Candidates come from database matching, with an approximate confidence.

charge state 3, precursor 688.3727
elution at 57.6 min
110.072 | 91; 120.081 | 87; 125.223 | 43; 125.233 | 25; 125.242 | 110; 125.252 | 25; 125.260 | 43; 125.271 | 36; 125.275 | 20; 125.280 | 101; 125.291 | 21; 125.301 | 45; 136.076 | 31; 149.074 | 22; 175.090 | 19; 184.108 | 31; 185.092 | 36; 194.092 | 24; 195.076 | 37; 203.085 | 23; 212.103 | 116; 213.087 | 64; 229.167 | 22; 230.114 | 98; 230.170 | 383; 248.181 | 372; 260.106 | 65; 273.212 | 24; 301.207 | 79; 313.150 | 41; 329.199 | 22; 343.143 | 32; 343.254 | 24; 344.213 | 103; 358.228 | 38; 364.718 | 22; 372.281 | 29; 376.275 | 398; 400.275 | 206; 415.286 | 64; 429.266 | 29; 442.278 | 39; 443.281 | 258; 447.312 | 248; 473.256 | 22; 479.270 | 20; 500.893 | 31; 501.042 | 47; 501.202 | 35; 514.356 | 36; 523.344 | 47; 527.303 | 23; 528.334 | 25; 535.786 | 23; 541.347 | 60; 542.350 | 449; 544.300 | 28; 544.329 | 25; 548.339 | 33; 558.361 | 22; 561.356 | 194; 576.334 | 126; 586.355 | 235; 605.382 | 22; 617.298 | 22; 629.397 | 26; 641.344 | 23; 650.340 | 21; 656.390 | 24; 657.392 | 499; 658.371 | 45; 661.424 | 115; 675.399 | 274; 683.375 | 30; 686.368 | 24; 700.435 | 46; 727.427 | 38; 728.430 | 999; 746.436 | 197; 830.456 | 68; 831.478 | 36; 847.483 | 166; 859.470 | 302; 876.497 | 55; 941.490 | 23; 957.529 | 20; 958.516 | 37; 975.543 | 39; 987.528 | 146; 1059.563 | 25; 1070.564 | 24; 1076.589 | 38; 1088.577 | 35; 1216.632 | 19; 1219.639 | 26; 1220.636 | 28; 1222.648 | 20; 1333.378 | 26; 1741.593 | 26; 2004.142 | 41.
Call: [+229.1629]-AVWAAMQTQTANNAK[+229.1629]
Estimated confidence: almost certain
Other contenders: none
Mods: a TMT 6/10/11-plex tag on the N-terminus and a TMT 6/10/11-plex tag on K15; Mass error: -3.5 ppm; Cleavages seen: 14 of 14; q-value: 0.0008; Observed mass: 2062.096 Da
Fragment assignments: 728.43 [b(5)]; 657.39 [b(4)]; 376.28 [y(1)]; 230.17 [cleaved tag]; 859.47 [b(6)]; 675.40 [y(4)]; 447.31 [y(2)]; 586.36 [b(3)]; 400.28 [b(2)]; 746.44 [y(5)]; 561.36 [y(3)]; 847.48 [y(6)]; 987.53 [b(7)]; 212.10 [internal QT-H2O]; 230.11 [internal QT]; 301.21 [b(1)]; 830.46 [y(6)-NH3]; 260.11 [internal MQ]; 700.44 [a(5)]; 658.37 [y(4)-NH3]; 975.54 [y(7)]; 1076.59 [y(8)]; 958.52 [y(7)-NH3]; 831.48 [a(6)]; 1088.58 [b(8)]; 372.28 [a(2)]; 629.40 [a(4)]; 544.33 [y(3)-NH3]; 1059.56 [y(8)-NH3]; 1070.56 [b(8)-H2O]; 273.21 [a(1)]; 203.09 [internal AM]; 558.36 [a(3)]; 957.53 [y(7)-H2O]; 479.27 [y(7)-H2O 2+]; 175.09 [internal AM-CO]; 1216.63 [b(9)]

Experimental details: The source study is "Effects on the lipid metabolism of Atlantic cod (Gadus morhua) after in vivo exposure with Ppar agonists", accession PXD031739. The origin of the sample is Gadus morhua. The sample: material: liver. Digest: trypsin. MS2 spectra: HCD, acquired on Q Exactive.